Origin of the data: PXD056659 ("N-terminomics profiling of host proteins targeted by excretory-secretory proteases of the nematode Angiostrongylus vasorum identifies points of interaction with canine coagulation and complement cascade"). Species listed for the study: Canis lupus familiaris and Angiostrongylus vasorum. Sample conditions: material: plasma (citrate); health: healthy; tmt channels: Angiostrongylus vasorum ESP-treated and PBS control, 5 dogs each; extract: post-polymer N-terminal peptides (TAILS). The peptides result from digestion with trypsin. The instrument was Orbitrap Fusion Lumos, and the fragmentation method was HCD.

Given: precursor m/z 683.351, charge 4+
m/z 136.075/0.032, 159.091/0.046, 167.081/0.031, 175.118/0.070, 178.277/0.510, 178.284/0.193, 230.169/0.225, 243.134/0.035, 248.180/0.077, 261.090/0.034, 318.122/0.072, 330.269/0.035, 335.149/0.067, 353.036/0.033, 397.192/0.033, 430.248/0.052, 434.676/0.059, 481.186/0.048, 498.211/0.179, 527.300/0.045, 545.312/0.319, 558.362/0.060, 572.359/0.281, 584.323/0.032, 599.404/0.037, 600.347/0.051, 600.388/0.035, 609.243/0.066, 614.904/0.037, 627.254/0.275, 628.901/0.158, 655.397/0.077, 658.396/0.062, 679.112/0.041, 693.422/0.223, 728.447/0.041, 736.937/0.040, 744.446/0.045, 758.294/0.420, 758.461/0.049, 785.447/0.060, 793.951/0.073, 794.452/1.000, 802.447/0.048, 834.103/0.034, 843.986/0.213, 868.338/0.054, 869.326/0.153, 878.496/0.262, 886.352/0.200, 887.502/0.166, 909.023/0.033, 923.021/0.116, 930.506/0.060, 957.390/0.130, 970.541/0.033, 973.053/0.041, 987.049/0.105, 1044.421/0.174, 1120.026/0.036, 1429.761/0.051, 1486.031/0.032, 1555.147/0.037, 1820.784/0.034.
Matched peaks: 175.118 = y1 +R | 335.149 = y2 +C[Carbamidomethyl] | 498.211 = y3 +Y | 627.254 = y4 +E | 758.294 = y5 +M | 886.352 = y6 +Q | 957.390 = y7 +A | 1044.421 = y8 +S | 545.312 = b2 +[TMT6plex]-SK[Succinyl] | 658.396 = b3 +I | 572.359 = b5^2 +QK[TMT6plex] | 628.901 = b6^2 +L | 693.422 = b7^2 +E | 736.937 = b8^2 +S | 794.452 = b9^2 +D | 843.986 = b10^2 +V | 887.502 = b11^2 +S | 923.021 = b12^2 +A | 987.049 = b13^2 +Q | 318.122 = y2-NH3 | 481.186 = y3-NH3 | 609.243 = y4-H2O | 868.338 = y6-H2O | 869.326 = y6-NH3 | 434.676 = y6-H2O^2 | 527.300 = b2-H2O | 785.447 = b9-H2O^2 | 878.496 = b11-H2O^2 | 243.134 = internal-LE | 261.090 = internal-ME | 599.404 = internal-IQK[TMT6plex] | 600.388 = internal-K[TMT6plex]LE | 728.447 = internal-QK[TMT6plex]LE | 136.075 = immonium Y | 230.169 = intact tag
Top candidate: [TMT6plex]-SK[Succinyl]IQK[TMT6plex]LESDVSAQMEYC[Carbamidomethyl]R, probability 85%
Mods: a TMT 6/10/11-plex tag on the N-terminus, succinylation on K2, a TMT 6/10/11-plex tag on K5 and carbamidomethylation on C17
Formula: C110[13C]8H194N28[15N]2O39S2
Calculated monoisotopic mass: 2729.3770 Da
Explained intensity: 74%
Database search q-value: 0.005
Measured neutral mass: 2729.375 Da